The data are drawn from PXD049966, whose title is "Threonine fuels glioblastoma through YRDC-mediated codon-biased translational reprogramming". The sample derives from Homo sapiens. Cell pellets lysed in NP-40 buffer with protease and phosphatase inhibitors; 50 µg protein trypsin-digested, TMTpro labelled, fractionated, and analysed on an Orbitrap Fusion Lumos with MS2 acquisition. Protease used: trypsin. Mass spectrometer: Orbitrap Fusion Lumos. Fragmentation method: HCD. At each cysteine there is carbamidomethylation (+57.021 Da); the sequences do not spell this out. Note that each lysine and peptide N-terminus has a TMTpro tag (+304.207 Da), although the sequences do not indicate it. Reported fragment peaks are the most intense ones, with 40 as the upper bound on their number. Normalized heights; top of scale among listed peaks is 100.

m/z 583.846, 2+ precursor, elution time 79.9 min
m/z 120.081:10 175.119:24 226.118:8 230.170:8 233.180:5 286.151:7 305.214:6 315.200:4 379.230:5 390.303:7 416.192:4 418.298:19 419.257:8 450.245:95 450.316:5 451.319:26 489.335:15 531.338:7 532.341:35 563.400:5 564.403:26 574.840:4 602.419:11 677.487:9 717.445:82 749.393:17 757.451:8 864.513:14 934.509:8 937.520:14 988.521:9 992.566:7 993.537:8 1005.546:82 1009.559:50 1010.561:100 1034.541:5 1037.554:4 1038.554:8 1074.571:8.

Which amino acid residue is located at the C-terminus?
Arginine (R).

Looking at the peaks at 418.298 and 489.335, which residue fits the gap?
The observed gap, 71.037, agrees with the residue mass of alanine (A), 71.037.

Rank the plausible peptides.
* IALDFQR (0.99)

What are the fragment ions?
imm F	120.081
y1+	175.119
y2-NH3+	286.151
tag ion	305.214
a1+	390.303
b1+	418.298
y3+	450.245
b2+	489.335
prec-H2O++	574.840
b3+	602.419
b4+	717.445
y6+	749.393
b5+	864.513
b6+	992.566

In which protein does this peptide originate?
Galectin-3 (LGALS3, P17931), residues 145 to 151.